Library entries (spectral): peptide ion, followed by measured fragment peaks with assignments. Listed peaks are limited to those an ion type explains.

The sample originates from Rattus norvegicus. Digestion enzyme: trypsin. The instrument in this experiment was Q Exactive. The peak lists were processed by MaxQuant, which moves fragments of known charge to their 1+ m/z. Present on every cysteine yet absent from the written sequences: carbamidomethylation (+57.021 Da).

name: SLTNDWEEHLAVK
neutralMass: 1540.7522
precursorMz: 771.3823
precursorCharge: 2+
#mass,INTENSITY,Ion
110.071,17,imm H
129.102,33,y1-H2O
130.086,26,y1-NH3
147.112,37,y1
159.091,15,imm W
173.128,100,a2
201.123,32,b2
246.180,10,y2
317.217,17,y3
331.124,15,internal TND
396.148,6,internal EEH
421.255,6,internal HLAV
430.301,12,y4
567.357,10,y5
671.315,6,y11(2+)
696.400,11,y6
762.365,6,precursor-H2O(2+)
825.438,16,y7
1011.516,26,y8
1126.538,15,y9
1240.584,10,y10
1341.620,14,y11
//
Est. probability: 99%

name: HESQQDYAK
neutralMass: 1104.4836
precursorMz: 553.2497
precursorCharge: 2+
#mass,INTENSITY,Ion
84.045,5,imm E-H2O
84.081,37,imm K-NH3
101.072,6,imm Q
110.071,100,imm H
129.102,50,y1-H2O
130.086,27,y1-NH3
136.076,34,imm Y
147.113,30,y1
201.122,5,y2-NH3
218.149,18,y2
239.113,21,a2
249.098,12,b2-H2O
267.109,47,b2
354.141,8,b3
381.213,15,y3
482.197,8,b4
725.288,24,b6
839.380,16,y7
968.427,8,y8
//
Est. probability: 99%